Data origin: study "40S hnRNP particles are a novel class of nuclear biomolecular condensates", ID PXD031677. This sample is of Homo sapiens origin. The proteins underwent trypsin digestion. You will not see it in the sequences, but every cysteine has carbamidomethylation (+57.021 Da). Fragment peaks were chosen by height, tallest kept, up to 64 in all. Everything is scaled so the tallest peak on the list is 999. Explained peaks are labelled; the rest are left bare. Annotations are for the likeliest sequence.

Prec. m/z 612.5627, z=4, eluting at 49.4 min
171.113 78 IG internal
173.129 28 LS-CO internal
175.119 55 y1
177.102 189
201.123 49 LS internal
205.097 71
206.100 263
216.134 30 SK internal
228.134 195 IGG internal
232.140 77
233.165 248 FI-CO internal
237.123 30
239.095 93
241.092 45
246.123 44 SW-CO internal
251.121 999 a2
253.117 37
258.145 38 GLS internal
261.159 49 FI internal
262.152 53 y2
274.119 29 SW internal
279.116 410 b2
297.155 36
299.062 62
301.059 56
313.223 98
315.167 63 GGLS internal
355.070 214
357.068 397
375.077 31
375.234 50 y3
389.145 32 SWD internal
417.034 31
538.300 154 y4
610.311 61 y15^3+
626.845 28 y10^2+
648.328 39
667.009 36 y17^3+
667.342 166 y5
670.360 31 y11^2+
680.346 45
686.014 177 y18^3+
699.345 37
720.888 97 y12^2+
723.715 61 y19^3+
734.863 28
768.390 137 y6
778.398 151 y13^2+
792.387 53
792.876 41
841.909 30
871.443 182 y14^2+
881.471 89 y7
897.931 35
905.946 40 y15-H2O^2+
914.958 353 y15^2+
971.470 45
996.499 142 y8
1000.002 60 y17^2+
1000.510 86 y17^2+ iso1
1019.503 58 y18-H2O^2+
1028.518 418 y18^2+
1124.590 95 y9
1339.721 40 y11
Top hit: MFIGGLSWDTSKKDLTEYLSR
Probability: 99%
Modifications: none | Molecular formula: C110H171N27O34S | Calculated monoisotopic mass: 2446.2202 Da | Error: +0.6 ppm | Intensity explained: 71% | Bonds covered: 18 of 20 | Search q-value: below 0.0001 | Protein: Heterogeneous nuclear ribonucleoprotein D-like (HNRNPDL, O14979) | Protein positions: 150-170 | Species: Homo sapiens